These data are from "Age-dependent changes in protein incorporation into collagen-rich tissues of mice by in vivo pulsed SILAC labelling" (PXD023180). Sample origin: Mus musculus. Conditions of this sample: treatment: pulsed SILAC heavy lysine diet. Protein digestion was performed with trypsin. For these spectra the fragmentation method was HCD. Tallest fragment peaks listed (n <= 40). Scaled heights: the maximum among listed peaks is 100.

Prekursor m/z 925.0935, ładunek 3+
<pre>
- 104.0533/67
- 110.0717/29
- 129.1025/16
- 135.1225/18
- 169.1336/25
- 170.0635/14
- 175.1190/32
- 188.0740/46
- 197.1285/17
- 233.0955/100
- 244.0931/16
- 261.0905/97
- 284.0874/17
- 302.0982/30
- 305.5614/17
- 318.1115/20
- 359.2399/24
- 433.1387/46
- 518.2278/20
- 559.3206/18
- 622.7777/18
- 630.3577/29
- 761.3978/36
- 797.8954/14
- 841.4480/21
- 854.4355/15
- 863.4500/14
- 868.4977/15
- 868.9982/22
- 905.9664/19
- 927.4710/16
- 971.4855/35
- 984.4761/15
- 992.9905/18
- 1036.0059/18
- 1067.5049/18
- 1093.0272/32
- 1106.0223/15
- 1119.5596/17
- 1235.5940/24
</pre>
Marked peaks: 175.1190 = y(1); 359.2399 = y(3); 559.3206 = y(5); 630.3577 = y(6); 761.3978 = y(7); 1119.5596 = y(10); 927.4710 = y(16)(2+); 992.9905 = y(17)(2+); 261.0905 = b(2); 318.1115 = b(3); 433.1387 = b(4); 797.8954 = y(14)-17(2+); 854.4355 = y(15)-17(2+); 984.4761 = y(17)-17(2+); 1106.0223 = y(19)-17(2+); 233.0955 = a(2); 244.0931 = NE internal; 284.0874 = EGD-18 internal; 302.0982 = EGD internal; 104.0533 = immonium M; 110.0717 = immonium H
Peptide: MEGDLNEMEIQLNHSNR[Deamidated]MAAEALR
Confidence: weak, 40%
Other possibilities: anything else, weak, 60%
Neutral mass: 2772.259 Da